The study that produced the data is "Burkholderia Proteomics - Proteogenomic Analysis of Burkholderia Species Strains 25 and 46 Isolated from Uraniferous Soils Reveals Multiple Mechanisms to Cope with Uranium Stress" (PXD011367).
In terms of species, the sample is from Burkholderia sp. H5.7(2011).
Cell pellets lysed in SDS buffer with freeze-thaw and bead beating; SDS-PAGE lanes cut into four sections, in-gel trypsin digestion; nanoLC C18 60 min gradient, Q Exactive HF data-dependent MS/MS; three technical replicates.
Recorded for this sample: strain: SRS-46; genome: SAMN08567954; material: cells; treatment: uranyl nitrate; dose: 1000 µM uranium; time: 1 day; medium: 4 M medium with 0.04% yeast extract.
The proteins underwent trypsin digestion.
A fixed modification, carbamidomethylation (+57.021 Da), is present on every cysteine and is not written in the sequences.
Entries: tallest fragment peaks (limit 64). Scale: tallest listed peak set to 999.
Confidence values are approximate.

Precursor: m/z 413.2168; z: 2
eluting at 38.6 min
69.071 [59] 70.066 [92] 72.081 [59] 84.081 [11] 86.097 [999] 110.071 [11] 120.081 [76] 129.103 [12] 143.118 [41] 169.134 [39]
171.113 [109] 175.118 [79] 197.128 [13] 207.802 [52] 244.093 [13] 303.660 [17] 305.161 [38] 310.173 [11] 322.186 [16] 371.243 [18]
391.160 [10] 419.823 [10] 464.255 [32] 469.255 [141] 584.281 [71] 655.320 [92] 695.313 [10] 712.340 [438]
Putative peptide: IGADFFR
Est. probability: 0.99
Molecular formula: C39H56N10O10
Cleavages seen: 6 of 6
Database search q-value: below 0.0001
Protein: Elongation factor G (fusA, A0A1B4PUI5)
Location: 147-153
Measured neutral mass: 824.419 Da
Order taken from the database: none
Fragment assignments: 86.097 (imm(L/I)), 120.081 (imm(F)), 143.118 (a2+), 171.113 (b2+), 175.118 (y1+), 244.093 (int(GAD)), 305.161 (y2-NH3+), 322.186 (y2+), 391.160 (int(GADF)), 469.255 (y3+), 584.281 (y4+), 655.320 (y5+), 695.313 (y6-NH3+), 712.340 (y6+)